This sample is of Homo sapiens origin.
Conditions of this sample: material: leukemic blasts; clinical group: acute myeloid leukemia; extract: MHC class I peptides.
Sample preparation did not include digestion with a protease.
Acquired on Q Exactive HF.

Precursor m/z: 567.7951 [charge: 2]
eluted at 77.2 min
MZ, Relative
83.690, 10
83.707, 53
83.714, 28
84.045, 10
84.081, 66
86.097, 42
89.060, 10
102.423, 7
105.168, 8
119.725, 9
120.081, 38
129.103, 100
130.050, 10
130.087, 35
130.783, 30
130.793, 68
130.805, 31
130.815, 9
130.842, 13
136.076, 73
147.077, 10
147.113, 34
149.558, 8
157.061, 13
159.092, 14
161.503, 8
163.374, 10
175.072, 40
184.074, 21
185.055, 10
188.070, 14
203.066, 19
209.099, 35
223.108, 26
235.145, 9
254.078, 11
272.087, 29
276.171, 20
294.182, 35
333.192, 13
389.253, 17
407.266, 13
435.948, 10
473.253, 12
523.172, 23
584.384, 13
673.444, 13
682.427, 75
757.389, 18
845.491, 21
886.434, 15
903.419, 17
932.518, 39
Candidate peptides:
1. DSSYFKIFK (prob. 0.99)
PTMs: none
Calculated monoisotopic mass: 1133.5757 Da
Bonds covered: 6 of 8
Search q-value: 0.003
Taxon: Homo sapiens
Order not fixed by the main ion series: D1-S2, F5-K6
Annotation:
- y1, 147.113
- y2, 294.182
- y3, 407.266
- y5, 682.427
- y6, 845.491
- y7, 932.518
- b2, 203.066
- y1-H2O, 129.103
- y1-NH3, 130.087
- y2-H2O, 276.171
- y3-H2O, 389.253
- b2-H2O, 185.055
- b3-H2O, 272.087
- a2, 175.072
- imm. K-NH3, 84.081
- imm. L/I, 86.097
- imm. F, 120.081
- imm. Y, 136.076